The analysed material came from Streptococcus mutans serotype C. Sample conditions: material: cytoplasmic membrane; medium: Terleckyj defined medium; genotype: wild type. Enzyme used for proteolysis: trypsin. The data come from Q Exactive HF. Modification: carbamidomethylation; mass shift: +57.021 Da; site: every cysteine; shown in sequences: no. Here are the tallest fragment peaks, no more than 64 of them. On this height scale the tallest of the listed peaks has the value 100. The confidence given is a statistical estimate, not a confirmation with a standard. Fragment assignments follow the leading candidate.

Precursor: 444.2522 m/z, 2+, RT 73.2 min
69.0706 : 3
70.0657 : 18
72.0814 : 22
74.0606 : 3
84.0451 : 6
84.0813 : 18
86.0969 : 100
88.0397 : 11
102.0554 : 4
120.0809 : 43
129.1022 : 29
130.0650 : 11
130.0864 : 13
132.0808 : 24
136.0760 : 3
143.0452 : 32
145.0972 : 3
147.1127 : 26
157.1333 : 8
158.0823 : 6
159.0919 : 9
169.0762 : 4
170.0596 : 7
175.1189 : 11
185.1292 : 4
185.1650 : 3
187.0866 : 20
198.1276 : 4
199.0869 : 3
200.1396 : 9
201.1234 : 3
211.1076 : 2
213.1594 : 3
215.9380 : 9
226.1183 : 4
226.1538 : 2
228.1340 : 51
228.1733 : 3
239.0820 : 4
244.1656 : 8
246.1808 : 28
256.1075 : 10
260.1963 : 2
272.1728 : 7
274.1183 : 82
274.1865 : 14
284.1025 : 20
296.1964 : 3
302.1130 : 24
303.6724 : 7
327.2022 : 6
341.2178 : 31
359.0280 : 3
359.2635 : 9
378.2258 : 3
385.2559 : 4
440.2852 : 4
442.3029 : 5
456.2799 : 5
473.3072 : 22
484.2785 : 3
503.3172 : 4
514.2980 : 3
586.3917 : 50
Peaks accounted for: 147.1127 = y1 | 246.1808 = y2 | 359.2635 = y3 | 473.3072 = y4 | 586.3917 = y5 | 302.1130 = b2 | 129.1022 = y1-H2O | 130.0864 = y1-NH3 | 456.2799 = y4-NH3 | 378.2258 = y6-NH3^2 | 284.1025 = b2-H2O | 88.0397 = a1 | 274.1183 = a2 | 185.1650 = int. IV-CO | 200.1396 = int. IN-CO | 213.1594 = int. IV | 228.1340 = int. IN | 327.2022 = int. NIV | 341.2178 = int. INI | 440.2852 = int. INIV | 72.0814 = imm. V | 84.0813 = imm. K-NH3 | 86.0969 = imm. L/I | 159.0919 = imm. W
Leading candidate: DWINIVK
Certainty: secure, 99%
Elemental formula: C42H66N10O11
Calculated mass: 886.4913 Da
Precursor mass error: -1.6 ppm
Matched intensity: 65%
Protein match: GTP diphosphokinase (IGS65_007020, A0AAX1K114)
Organism: Streptococcus mutans